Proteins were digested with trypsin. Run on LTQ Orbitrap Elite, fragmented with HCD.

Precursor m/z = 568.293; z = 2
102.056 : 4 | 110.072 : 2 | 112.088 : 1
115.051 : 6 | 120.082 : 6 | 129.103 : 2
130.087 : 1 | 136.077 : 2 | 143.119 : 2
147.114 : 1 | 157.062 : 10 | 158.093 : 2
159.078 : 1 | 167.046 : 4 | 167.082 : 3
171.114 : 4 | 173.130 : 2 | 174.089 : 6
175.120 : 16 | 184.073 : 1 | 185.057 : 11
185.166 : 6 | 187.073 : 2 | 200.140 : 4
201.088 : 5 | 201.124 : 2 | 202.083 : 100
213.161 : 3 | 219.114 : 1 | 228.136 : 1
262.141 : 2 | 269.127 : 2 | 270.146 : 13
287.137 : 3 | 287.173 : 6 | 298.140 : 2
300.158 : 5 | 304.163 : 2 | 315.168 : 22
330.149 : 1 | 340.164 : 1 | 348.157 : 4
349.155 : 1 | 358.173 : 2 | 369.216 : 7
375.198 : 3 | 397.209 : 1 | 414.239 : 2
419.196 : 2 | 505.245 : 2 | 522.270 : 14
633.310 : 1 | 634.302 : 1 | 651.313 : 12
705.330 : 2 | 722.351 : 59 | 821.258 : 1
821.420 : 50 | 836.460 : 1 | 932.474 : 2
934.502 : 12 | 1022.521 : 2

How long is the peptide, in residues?
10 residues in total.

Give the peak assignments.
b2 (202.08); y6 (722.35); y7 (821.42); b3 (315.17); y1 (175.12); y4 (522.27); y5 (651.31); y8 (934.50); b2-NH3 (185.06); internal IV-CO (185.17); a2 (174.09); F immonium (120.08); a3 (287.17); internal AE (201.09); internal VAE (300.16); internal VA (171.11); internal AEF (348.16); internal NI-CO (200.14); E immonium (102.06); y3 (375.20); internal IV (213.16); y2-NH3 (287.14); b3-NH3 (298.14); y3-NH3 (358.17); y2 (304.16); y1-NH3 (158.09); y4-NH3 (505.25); internal VA-CO (143.12); internal AEFA (419.20); y6-NH3 (705.33); b4 (414.24); b2-H2O (184.07); internal NI (228.14); R-NH3 immonium (112.09); b4-NH3 (397.21); internal FA (219.11); internal AEF-H2O (330.15)

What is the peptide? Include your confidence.
SNIVAEFAER
How sure: very high

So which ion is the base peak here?
The ion b2 gives the peak at m/z 202.083; it corresponds to the first 2 residues (SN), charge 1+.